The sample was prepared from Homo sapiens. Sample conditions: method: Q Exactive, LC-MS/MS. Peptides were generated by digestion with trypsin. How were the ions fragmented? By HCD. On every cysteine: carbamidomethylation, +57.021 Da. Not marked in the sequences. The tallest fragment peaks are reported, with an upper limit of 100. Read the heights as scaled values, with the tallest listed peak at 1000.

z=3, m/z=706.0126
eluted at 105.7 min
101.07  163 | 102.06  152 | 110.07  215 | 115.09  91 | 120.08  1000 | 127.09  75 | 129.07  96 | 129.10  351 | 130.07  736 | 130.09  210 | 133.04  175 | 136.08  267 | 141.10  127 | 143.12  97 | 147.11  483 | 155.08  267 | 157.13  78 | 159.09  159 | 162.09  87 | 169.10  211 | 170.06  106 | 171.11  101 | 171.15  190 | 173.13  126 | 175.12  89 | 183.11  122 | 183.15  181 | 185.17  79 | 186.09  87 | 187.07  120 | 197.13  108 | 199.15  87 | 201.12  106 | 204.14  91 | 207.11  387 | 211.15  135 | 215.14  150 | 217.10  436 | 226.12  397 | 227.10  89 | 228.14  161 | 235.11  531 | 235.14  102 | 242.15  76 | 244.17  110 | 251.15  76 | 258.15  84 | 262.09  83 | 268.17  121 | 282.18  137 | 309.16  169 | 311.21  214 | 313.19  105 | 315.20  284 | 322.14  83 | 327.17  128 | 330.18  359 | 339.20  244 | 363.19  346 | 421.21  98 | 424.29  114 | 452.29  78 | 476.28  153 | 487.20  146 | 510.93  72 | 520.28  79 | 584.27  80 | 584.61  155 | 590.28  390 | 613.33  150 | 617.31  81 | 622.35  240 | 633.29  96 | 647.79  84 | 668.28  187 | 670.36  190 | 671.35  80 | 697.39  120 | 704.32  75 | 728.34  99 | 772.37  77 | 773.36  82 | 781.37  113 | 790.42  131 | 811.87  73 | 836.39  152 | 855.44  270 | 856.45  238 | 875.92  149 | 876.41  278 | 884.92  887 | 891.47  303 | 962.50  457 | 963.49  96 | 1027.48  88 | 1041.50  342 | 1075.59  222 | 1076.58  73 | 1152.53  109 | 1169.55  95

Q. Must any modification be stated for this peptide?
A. Yes. The peptide carries the following: deamidation on Q19.

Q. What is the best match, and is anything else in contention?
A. {"FSLPGATCLQGEGQGHLSQ[Deamidated]K": "confident"}

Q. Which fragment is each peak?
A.
m/z 120.08: imm F
m/z 884.92: y17++
m/z 130.07: y2-NH3++
m/z 235.11: b2
m/z 147.11: y1
m/z 217.10: b2-H2O
m/z 226.12: int PGA
m/z 590.28: y17+++
m/z 207.11: a2
m/z 330.18: b3-H2O
m/z 129.10: y1-H2O
m/z 363.19: y3
m/z 1041.50: y10
m/z 876.41: y17-NH3++
m/z 855.44: y8
m/z 155.08: int PG
m/z 339.20: int LPGA
m/z 110.07: imm H
m/z 130.09: y1-NH3
m/z 670.36: y6
m/z 183.15: int LP-CO
m/z 133.04: imm C(cam)
m/z 101.07: imm Q
m/z 476.28: y4
m/z 836.39: y16++
m/z 102.06: imm E
m/z 613.33: y5
m/z 875.92: y17-H2O++
m/z 487.20: int PGATC
m/z 211.15: int LP
m/z 327.17: y6-NH3++
m/z 173.13: int SL-CO
m/z 183.11: int SL-H2O
m/z 268.17: int LPG
m/z 187.07: int GE
m/z 1152.53: y11-NH3
m/z 201.12: int SL
m/z 129.07: int GA
m/z 1169.55: y11
m/z 186.09: int QG
m/z 258.15: y2-H2O
m/z 262.09: int TC
m/z 772.37: y14++
m/z 251.15: int HL
m/z 242.15: int LQ
m/z 127.09: int PG-CO
m/z 811.87: b16-H2O++